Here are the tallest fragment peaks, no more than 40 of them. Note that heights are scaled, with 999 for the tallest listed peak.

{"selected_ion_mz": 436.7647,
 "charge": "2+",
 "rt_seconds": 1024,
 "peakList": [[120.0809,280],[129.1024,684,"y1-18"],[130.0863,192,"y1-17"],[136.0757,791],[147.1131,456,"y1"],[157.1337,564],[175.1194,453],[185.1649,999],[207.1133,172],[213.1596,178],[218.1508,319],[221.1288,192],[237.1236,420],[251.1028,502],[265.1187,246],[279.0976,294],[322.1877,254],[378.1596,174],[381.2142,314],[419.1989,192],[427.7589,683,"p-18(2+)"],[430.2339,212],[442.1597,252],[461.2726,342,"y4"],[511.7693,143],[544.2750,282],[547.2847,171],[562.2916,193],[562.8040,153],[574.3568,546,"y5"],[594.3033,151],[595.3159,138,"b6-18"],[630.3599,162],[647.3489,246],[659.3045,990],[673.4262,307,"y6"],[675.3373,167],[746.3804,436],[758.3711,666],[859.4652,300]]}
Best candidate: QAVINSLK (99%)
Modified residues: none
Precursor mass error: +2.4 ppm
Matched intensity: 24%
Backbone bonds with an ion: 4 of 7
Measured neutral mass: 871.515 Da
Peptide ends: one end was not made by the enzyme
Residues whose order the peaks leave open: Q1-A2, N5-L7

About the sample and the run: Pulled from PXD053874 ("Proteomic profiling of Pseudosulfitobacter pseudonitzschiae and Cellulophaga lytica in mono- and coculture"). Species listed for the study: Cellulophaga lytica and Pseudosulfitobacter pseudonitzschiae. Cells harvested from RMAR agar plates, lysed in SDS/DTT buffer by sonication, digested using protein aggregation capture on microparticles; nano-LC (nLC1000) Orbitrap Exploris 480 data-dependent MS/MS, label-free quantification with MaxQuant. Sample conditions: material: cells from agar colonies; medium: RMAR agar (1.2% agar). Peptides were generated by digestion with trypsin. Fragment spectra were generated by HCD and measured on Orbitrap Exploris 480.